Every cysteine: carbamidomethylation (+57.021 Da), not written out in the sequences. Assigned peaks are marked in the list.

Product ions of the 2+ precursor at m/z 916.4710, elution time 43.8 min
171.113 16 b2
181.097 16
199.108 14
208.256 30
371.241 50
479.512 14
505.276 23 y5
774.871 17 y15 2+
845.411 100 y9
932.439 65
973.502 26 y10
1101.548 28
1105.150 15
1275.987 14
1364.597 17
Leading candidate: GLLNDAFQKGGPEGATTR (90%)
Chemical formula: C78H126N24O27; Mass error: +2.7 ppm; Share of listed intensity explained: 41%; Protein match: Bifunctional epoxide hydrolase 2 (EPHX2, P34913); Location: 35-52; Protein's organism: Homo sapiens; Order not shown by the fragments: G1-L2, N4-Q8, G10-E13, G14-R18

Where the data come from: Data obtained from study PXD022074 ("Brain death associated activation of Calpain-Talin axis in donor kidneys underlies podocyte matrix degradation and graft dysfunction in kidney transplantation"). The sample was taken from Homo sapiens. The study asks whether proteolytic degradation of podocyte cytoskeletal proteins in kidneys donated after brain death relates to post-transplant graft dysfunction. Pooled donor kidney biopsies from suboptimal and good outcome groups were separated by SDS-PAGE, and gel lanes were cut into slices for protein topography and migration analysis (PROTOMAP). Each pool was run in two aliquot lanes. Sample conditions: run type: fraction series; material: kidney cortex biopsy, pooled; fraction: gel slice 12. enzyme=trypsin. Run on Q Exactive HF.